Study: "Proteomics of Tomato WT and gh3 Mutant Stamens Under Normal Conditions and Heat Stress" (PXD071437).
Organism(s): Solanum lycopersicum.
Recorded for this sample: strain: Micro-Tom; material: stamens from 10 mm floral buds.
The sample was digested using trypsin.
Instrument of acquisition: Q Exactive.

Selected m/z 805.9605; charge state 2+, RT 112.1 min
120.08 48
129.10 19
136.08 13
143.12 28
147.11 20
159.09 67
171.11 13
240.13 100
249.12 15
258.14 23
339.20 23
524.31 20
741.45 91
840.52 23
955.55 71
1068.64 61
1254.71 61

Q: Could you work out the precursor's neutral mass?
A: Applying (m/z − 1.00728) × 2 yields 1609.906 Da.

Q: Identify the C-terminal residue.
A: Residue: lysine (K).

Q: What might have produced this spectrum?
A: GISVWLDVPLEALAK [99%]

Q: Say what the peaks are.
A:
- 147.11: y1
- 741.45: y7
- 840.52: y8
- 955.55: y9
- 1068.64: y10
- 1254.71: y11
- 171.11: b2
- 258.14: b3
- 129.10: y1-H2O
- 240.13: b3-H2O
- 339.20: b4-H2O
- 143.12: a2
- 524.31: internal PLEAL
- 159.09: imm(W)